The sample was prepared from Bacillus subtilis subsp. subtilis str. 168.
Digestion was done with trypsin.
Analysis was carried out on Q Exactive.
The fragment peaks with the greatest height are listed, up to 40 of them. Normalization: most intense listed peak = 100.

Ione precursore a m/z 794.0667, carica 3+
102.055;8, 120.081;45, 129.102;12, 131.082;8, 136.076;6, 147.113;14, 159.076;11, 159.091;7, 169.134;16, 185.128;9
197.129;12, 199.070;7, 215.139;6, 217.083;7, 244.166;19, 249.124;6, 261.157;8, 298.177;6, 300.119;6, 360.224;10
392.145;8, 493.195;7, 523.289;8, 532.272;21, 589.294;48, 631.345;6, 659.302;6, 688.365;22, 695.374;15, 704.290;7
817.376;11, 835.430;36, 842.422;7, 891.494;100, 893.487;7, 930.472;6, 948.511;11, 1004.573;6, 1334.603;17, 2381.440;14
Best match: SAIDMADLITESEIPVTAYVNK
Reliability: 0.99
Competing matches: none
Chemical formula: C104H170N24O37S | Calculated mass: 2379.1879 Da | Mass error: -4.1 ppm | Bond coverage: 11 of 21 | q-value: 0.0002 | Protein: Membrane protein NfeD1b (nfeD1, P54465) | Residues: 78-99 | Protein's organism: Bacillus subtilis | Neutral mass: 2379.178 Da | Order not fixed by the main ion series: S1-A2, I3-D7, T10-E13, P15-V16, T17-A18
Ions assigned: immonium E (102.055); y1-H2O (129.102); y2++ (131.082); immonium Y (136.076); y1 (147.113); b2 (159.076); a3 (244.166); y2 (261.157); PVT internal (298.177); y3 (360.224); y4 (523.289); PVTAYV internal (631.345); y6 (695.374); b7 (704.290); b8 (817.376); y8 (891.494); b9 (930.472); y9 (1004.573)